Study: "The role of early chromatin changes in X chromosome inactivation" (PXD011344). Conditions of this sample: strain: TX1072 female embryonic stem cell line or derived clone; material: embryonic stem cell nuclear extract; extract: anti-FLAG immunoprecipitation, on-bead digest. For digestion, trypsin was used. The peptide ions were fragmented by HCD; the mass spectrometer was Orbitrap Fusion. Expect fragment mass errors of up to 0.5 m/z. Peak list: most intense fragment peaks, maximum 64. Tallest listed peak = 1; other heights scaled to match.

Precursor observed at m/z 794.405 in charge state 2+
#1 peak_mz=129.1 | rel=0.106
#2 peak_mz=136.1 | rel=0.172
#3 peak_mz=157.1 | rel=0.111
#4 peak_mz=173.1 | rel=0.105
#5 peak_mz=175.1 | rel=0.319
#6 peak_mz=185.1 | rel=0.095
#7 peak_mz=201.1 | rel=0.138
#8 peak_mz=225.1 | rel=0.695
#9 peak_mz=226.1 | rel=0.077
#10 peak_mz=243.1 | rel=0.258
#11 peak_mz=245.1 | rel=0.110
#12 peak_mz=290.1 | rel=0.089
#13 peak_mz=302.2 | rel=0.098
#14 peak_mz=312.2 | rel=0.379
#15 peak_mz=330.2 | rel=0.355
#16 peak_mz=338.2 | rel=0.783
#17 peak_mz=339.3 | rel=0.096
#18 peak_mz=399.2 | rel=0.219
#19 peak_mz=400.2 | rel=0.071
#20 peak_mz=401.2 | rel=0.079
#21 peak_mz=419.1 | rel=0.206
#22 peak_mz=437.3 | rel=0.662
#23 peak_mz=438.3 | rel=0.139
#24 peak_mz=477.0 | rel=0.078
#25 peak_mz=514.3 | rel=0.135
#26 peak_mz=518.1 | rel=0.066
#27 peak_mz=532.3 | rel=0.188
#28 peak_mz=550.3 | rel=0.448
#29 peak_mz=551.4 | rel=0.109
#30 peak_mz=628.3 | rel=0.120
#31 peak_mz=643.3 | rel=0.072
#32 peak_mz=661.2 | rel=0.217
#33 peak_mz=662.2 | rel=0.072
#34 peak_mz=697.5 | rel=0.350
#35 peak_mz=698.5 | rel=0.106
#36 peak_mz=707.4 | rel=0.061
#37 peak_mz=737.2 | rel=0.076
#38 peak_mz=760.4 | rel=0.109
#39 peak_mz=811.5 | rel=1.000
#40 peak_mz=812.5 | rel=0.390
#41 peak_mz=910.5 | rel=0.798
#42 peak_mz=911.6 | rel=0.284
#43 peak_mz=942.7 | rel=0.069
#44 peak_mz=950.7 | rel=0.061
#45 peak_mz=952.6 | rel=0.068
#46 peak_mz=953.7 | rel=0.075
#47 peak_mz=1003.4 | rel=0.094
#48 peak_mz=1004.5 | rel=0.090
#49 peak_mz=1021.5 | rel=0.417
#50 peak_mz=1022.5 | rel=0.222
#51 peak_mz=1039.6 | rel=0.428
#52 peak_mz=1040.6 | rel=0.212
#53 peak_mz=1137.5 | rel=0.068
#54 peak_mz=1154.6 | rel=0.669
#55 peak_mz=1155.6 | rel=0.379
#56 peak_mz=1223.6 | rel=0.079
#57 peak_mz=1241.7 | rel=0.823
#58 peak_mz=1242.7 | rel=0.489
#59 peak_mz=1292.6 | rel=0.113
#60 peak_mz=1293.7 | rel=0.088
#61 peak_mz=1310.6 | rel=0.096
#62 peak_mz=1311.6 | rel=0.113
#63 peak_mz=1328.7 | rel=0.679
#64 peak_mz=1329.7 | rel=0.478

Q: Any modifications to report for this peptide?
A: No, none to report.

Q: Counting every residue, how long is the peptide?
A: Its length is 12 residues.

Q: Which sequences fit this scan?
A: SLYWKVMLDNYR
Posterior probability: 99%

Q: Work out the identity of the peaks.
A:
m/z 175.1: y1
m/z 338.2: y2
m/z 811.5: y6
m/z 910.5: y7
m/z 201.1: b2
m/z 550.3: b4
m/z 1021.5: b8
m/z 707.4: b11^2+
m/z 157.1: y1-H2O
m/z 532.3: b4-H2O
m/z 661.2: b5-NH3
m/z 760.4: b6-NH3
m/z 173.1: a2
m/z 136.1: imm(Y)
m/z 551.4: b4 13C
m/z 662.2: b5-NH3 13C
m/z 812.5: y6 13C
m/z 911.6: y7 13C
m/z 1022.5: b8 13C

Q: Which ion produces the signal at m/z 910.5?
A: The ion at m/z 910.5 is y7, corresponding to the last 7 residues (VMLDNYR), charge 1+.

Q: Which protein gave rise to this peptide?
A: Zinc finger protein 28 (Zfp28, P10078), residues 126 to 137.